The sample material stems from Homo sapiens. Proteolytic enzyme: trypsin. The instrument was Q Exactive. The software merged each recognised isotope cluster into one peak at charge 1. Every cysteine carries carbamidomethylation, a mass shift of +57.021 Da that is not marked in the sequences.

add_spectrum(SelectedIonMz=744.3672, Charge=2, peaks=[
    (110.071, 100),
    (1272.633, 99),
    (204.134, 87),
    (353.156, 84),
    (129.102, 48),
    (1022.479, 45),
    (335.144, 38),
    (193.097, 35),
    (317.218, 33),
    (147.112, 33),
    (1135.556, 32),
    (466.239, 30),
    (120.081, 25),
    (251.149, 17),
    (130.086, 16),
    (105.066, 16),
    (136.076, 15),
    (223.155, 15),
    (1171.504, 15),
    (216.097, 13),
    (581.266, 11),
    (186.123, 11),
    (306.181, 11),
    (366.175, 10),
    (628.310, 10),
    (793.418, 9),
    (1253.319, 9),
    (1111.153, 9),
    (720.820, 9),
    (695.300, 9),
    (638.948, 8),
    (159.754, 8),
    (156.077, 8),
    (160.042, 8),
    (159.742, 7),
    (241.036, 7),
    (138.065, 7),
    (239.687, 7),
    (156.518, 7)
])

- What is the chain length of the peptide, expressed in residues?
  Number of residues: 13.

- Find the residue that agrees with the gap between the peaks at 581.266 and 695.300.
  Gap of 114.034 observed, consistent with residue mass 114.043 for asparagine (N).

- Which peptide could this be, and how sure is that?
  {"SQHLDNFSNQIGK": "99%"}

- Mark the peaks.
  imm. H	110.07
imm. F	120.08
y1-H2O+	129.10
y1-NH3+	130.09
y1+	147.11
y2-H2O+	186.12
y2+	204.13
b2+	216.10
internal HL-CO	223.16
internal HL	251.15
y3+	317.22
b3-H2O+	335.14
b3+	353.16
internal HLD	366.18
b4+	466.24
b5+	581.27
y11-NH3++	628.31
b6+	695.30
y7+	793.42
y9+	1022.48
y10+	1135.56
b10+	1171.50
y11+	1272.63

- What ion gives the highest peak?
  m/z 110.071 is labelled imm. H, which refers to the immonium ion of histidine.

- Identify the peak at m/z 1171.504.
  m/z 1171.504 is b10+: the first 10 residues (SQHLDNFSNQ), charge 1+.

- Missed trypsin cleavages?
  No site was missed.